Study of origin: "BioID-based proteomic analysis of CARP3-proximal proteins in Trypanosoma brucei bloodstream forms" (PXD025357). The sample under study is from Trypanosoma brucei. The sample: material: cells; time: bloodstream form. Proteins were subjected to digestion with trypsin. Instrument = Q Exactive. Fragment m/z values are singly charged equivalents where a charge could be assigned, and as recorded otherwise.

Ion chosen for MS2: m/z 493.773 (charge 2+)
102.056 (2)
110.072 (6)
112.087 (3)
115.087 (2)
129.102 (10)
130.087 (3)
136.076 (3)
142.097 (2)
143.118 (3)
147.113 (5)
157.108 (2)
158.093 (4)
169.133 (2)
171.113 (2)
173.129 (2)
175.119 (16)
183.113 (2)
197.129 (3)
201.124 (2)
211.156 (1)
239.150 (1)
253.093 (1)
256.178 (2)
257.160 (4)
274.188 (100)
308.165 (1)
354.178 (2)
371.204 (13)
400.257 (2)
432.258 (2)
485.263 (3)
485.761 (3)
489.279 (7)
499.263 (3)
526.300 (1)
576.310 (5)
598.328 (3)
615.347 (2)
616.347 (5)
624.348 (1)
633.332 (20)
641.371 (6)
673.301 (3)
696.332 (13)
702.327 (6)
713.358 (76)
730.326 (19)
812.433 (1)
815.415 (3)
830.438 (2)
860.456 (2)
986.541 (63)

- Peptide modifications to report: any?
  No.

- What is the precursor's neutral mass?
  Take the m/z, subtract 1.00728, multiply what remains by 2, and you get 985.531 Da.

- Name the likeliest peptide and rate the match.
  #1 RVDQVDVR: confident

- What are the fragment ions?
  274.188: y2, 713.358: b6, 986.541: precursor, 175.119: y1, 371.204: b3, 696.332: b6-NH3, 616.347: y5, 257.160: y2-NH3, 158.093: y1-NH3, 485.761: precursor-NH3(2+)+i, 485.263: precursor-NH3(2+), 499.263: b4, 598.328: b5, 112.087: immonium R-NH3, 830.438: y7, 157.108: y1-H2O, 354.178: b3-NH3, 256.178: b2, 239.150: b2-NH3, 812.433: b7

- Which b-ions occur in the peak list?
  b2, b3, b4, b5, b6 and b7.

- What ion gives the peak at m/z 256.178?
  The peak at m/z 256.178 comes from b2, that is, the first 2 residues (RV), charge 1+.